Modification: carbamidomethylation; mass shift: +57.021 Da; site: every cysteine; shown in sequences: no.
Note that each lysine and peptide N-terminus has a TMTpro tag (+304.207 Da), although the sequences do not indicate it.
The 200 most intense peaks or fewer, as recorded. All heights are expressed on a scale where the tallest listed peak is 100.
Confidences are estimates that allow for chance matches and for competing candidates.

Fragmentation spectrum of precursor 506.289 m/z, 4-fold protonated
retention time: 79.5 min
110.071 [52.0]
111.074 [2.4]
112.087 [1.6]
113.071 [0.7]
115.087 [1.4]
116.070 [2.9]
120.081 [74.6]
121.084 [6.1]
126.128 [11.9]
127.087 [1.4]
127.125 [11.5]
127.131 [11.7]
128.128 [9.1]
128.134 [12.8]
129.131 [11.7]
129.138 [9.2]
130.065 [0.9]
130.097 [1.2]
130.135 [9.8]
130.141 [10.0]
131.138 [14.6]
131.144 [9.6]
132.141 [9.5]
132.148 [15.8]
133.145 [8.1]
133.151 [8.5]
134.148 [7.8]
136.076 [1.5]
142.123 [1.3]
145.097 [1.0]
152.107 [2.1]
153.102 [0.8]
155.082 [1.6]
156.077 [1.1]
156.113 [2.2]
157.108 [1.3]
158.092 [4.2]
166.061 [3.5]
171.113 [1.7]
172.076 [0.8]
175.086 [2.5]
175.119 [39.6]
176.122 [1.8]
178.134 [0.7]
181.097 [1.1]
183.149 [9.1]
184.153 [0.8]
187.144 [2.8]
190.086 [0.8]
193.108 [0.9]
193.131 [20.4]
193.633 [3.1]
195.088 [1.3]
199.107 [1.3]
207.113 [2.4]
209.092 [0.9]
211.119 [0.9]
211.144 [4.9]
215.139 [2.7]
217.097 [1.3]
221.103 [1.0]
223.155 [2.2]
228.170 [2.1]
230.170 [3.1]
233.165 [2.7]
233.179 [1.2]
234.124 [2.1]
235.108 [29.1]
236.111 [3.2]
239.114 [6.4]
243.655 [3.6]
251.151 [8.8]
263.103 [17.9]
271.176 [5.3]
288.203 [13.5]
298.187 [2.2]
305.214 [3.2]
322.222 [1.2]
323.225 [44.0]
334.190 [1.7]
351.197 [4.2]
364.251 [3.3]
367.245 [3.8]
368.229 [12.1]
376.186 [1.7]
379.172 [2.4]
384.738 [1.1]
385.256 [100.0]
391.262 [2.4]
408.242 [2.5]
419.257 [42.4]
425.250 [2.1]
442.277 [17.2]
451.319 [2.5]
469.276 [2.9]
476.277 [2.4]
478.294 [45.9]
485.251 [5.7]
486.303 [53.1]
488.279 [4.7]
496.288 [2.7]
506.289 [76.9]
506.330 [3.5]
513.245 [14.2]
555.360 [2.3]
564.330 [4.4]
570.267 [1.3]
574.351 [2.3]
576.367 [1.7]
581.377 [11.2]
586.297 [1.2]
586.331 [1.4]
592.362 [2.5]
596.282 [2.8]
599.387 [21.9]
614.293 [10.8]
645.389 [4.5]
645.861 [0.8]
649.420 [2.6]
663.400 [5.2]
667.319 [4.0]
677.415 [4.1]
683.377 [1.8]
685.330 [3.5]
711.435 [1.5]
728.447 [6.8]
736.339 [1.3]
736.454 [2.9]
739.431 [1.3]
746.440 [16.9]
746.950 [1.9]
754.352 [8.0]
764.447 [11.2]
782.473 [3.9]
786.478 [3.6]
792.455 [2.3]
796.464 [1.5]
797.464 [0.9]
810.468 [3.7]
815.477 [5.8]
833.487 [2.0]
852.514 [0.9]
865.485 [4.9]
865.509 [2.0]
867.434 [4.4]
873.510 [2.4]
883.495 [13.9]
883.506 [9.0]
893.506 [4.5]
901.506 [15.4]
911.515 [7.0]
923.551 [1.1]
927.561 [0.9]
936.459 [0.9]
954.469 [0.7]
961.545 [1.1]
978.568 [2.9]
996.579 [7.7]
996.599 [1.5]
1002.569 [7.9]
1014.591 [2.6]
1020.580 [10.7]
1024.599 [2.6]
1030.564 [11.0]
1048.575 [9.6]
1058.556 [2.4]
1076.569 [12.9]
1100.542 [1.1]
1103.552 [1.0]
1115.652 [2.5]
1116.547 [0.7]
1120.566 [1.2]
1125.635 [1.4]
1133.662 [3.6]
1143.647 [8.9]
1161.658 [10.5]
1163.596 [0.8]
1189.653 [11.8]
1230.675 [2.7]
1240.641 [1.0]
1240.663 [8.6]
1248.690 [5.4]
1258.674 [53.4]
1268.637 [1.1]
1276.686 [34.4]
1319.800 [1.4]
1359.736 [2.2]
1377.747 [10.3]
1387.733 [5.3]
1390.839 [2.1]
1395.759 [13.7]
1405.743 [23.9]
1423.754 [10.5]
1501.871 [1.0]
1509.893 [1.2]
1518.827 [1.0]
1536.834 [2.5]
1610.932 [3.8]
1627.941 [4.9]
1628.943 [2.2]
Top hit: DFIHTASLSFLTPLR
Confidence: 0.99
Mods: only the fixed ones | Neutral mass: 2021.127 Da
Assignments: 110.071 (immonium H), 111.074 (immonium H isotope), 112.087 (immonium R-NH3), 120.081 (immonium F), 121.084 (immonium F isotope), 126.128 (tag reporter), 127.125 (tag reporter), 127.131 (tag reporter), 128.128 (tag reporter), 128.134 (tag reporter), 129.131 (tag reporter), 129.138 (tag reporter), 130.135 (tag reporter), 130.141 (tag reporter), 131.138 (tag reporter), 131.144 (tag reporter), 132.141 (tag reporter), 132.148 (tag reporter), 133.145 (tag reporter), 133.151 (tag reporter), 134.148 (tag reporter), 157.108 (y1-H2O), 158.092 (y1-NH3), 171.113 (TP-CO internal), 175.119 (y1), 176.122 (y1 isotope), 181.097 (TP-H2O internal), 183.149 (PL-CO internal), 184.153 (PL-CO internal isotope), 187.144 (LT-CO internal), 193.131 (y3 2+), 193.633 (y3 2+ isotope), 199.107 (TP internal), 207.113 (SF-CO internal), 211.119 (HT-CO internal), 211.144 (PL internal), 215.139 (LT internal), 217.097 (SF-H2O internal), 221.103 (HT-H2O internal), 223.155 (IH-CO internal), 235.108 (SF internal), 236.111 (SF internal isotope), 239.114 (HT internal), 243.655 (y4 2+), 251.151 (IH internal), 271.176 (y2-NH3), 288.203 (y2), 305.214 (tag ion), 367.245 (y3-H2O), 368.229 (y3-NH3), 385.256 (y3), 408.242 (y7-H2O 2+), 469.276 (y4-NH3), 486.303 (y4), 506.289 (prec 4+), 581.377 (y5-H2O), 599.387 (y5), 728.447 (y6-H2O), 815.477 (y7-H2O), 833.487 (y7), 1048.575 (a7), 1058.556 (b7-H2O), 1076.569 (b7), 1161.658 (a8), 1189.653 (b8), 1248.690 (a9), 1258.674 (b9-H2O), 1276.686 (b9), 1395.759 (a10), 1405.743 (b10-H2O), 1423.754 (b10), 1518.827 (b11-H2O), 1536.834 (b11)

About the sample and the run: The specimen is from Rattus norvegicus. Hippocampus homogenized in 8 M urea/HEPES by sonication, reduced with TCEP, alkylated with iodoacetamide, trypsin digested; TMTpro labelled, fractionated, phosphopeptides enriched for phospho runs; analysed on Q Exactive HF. The sample: material: hippocampus; time: young adult (8 weeks old at start); tmt mix: ethanol gavage and water gavage rats; fraction: 20. Protease used: trypsin. The instrument was Q Exactive HF.